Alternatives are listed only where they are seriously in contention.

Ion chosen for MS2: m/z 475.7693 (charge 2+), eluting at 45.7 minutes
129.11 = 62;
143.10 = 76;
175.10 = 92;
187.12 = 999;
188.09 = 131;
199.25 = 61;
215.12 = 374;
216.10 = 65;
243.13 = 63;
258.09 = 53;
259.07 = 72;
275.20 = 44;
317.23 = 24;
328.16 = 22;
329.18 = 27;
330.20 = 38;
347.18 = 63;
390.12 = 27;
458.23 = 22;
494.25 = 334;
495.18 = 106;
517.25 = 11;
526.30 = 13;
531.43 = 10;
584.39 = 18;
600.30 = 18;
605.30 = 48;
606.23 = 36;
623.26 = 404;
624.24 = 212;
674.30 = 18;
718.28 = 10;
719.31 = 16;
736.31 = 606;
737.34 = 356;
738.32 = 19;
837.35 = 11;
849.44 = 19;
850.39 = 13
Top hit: TLIEFATR (prob. 99%)
Theoretical neutral mass: 949.5233 Da
Precursor mass error: +0.8 ppm
Explained intensity: 83%
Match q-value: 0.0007
Source protein: Cytosol aminopeptidase (lap3.L, A0A974I2Y8)
Location: 505-512
Interpreted peaks:
175.10	y_1 +R
347.18	y_3 +AT
494.25	y_4 +F
623.26	y_5 +E
736.31	y_6 +I
215.12	b_2 +TL
328.16	b_3 +I
258.09	y_2-H2O
259.07	y_2-NH3
329.18	y_3-H2O
330.20	y_3-NH3
605.30	y_5-H2O
187.12	a_2
495.18	y_4 iso1
624.24	y_5 iso1
737.34	y_6 iso1

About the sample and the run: The biological source of the sample is Xenopus laevis. Sample conditions: material: egg extract; extract: biotinylated H3.3 N-terminal tail peptide pull-down, streptavidin beads. Proteolysis: trypsin. Acquired on Orbitrap Fusion with HCD. Expect fragment mass errors of up to 0.5 m/z.